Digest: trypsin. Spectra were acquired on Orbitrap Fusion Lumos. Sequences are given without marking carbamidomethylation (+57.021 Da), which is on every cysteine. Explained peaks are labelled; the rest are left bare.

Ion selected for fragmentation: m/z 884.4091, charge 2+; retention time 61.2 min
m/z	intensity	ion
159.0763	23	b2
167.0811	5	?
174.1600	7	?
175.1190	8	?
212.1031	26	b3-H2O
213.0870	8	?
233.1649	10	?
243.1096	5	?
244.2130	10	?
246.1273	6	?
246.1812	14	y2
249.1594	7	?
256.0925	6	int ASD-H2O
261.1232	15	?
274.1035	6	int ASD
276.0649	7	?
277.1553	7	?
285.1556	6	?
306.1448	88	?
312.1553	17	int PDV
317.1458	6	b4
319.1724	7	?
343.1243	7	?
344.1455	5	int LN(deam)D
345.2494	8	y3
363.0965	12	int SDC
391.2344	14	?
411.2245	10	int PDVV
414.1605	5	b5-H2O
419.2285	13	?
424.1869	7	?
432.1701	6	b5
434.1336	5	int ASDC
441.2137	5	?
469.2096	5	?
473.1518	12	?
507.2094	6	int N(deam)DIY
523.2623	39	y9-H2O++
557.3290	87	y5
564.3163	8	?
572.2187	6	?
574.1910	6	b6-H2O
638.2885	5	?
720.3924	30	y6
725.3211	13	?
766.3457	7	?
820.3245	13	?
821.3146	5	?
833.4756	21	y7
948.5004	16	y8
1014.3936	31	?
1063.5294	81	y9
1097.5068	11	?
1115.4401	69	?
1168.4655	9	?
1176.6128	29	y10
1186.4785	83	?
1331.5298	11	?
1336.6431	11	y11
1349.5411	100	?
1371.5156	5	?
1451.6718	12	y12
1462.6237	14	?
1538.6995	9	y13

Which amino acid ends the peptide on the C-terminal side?
Lysine, i.e. K.

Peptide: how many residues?
A total of 16 residues.

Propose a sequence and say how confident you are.
ASASDCLN(deam)DIYPDVVK
P(correct): 99%